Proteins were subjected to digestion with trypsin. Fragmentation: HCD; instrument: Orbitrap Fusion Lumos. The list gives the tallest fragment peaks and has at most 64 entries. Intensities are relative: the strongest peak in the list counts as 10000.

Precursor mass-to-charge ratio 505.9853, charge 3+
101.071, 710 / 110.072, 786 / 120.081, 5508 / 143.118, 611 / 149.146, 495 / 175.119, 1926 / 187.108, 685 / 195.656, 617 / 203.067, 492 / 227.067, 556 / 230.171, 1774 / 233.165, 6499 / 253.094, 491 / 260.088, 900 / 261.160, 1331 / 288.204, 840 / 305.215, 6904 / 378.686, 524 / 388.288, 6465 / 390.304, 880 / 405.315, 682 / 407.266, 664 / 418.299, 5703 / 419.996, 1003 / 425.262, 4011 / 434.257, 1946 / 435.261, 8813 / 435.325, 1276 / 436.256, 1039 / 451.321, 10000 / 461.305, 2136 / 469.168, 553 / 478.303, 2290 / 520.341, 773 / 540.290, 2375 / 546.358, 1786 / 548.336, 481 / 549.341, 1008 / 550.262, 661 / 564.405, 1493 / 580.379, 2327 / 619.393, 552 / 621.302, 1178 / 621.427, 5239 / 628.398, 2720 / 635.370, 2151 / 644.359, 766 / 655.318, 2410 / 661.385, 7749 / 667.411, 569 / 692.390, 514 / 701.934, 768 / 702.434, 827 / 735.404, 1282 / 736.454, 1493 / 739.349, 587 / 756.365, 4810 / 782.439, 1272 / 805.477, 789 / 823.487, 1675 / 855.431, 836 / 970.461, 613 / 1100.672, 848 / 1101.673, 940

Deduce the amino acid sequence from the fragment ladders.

The precursor is at m/z 505.9853, its charge is 3+, and its neutral mass is 1514.934 Da.

y series, C-terminal residue first, counted from water plus a proton (19.018):
y1 451.321: +432.303 = K(+304.21)
y2 564.405: +113.084 = L/I
y3 621.427: +57.022 = G
y4 736.454: +115.027 = D
y5 823.487: +87.033 = S
Step from the last y ion to MH+: 692.45 = a gap, not read here

Putting the steps together: <gap 692.45>SDGLK[TMTpro]. This is not a full sequence. L stands for leucine or isoleucine, which have the same mass.

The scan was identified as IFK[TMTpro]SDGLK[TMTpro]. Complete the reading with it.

Gap 692.45 -> IFK[TMTpro] (692.455)
The whole peptide comes to 1514.932 Da, against 1514.934 measured.

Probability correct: 0.99
Annotation: 451.321 -> y1; 564.405 -> y2; 621.427 -> y3; 736.454 -> y4; 823.487 -> y5; 628.398 -> y6²⁺; 701.934 -> y7²⁺; 261.160 -> b2; 805.477 -> y5-H2O; 619.393 -> y6-H2O²⁺; 233.165 -> a2; 260.088 -> int(SDG); 635.370 -> int(K[TMTpro]SD); 667.411 -> int(FK[TMTpro]S); 692.390 -> int(K[TMTpro]SDG); 782.439 -> int(FK[TMTpro]SD); 120.081 -> imm. F; 305.215 -> tag ion; 702.434 -> y7²⁺ 13C